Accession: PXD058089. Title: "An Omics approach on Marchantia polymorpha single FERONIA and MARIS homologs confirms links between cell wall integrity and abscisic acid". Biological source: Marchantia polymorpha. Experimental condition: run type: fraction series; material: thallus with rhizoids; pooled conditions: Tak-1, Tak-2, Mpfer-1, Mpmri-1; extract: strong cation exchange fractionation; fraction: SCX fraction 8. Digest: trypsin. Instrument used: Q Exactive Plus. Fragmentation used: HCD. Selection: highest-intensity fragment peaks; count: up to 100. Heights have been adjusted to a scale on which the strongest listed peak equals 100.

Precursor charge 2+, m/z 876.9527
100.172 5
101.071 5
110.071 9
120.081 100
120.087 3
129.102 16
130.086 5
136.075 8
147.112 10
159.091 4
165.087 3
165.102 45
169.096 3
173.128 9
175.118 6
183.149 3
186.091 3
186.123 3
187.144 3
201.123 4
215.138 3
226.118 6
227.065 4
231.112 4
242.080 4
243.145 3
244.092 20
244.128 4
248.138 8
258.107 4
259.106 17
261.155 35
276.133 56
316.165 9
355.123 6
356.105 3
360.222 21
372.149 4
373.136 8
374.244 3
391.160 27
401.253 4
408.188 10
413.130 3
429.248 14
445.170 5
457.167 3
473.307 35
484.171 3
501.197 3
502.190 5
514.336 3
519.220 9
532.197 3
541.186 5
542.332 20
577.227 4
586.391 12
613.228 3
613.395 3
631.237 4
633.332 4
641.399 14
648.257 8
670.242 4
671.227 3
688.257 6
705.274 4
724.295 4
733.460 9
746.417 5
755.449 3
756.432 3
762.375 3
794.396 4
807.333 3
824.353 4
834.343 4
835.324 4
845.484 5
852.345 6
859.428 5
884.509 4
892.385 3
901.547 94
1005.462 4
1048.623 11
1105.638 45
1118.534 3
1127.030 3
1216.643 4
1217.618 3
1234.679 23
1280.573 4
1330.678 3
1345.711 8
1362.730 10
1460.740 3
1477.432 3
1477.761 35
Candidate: FQDQEGFPAFILVNK
Reliability: secure
Modified residues: none
Calculated monoisotopic mass: 1751.8883 Da
Error: +1.5 ppm
Intensity explained: 74%
Observed mass: 1751.891 Da
What each peak is: 101.071: Imm-Q; 120.081: Imm-F; 129.102: y1-H2O; 130.086: y1-NH3; 147.112: y1; 169.096: internal-PA; 243.145: y2-H2O; 244.092: internal-QD; 244.128: y2-NH3; 248.138: a2; 258.107: internal-QE; 259.106: b2-NH3; 261.155: y2; 276.133: b2; 316.165: internal-FPA; 355.123: internal-DQE-H2O; 360.222: y3; 372.149: internal-QDQ; 373.136: internal-DQE; 374.244: internal-FIL; 391.160: b3; 429.248: internal-PAFI; 473.307: y4; 502.190: b4-NH3; 519.220: b4; 542.332: internal-PAFIL; 586.391: y5; 631.237: b5-NH3; 641.399: internal-PAFILV; 648.257: b5; 688.257: b6-NH3; 705.274: b6; 733.460: y6; 824.353: a7; 834.343: b7-H2O; 835.324: b7-NH3; 852.345: b7; 901.547: y8; 1048.623: y9; 1105.638: y10; 1234.679: y11; 1345.711: y12-NH3; 1362.730: y12; 1460.740: y13-NH3; 1477.761: y13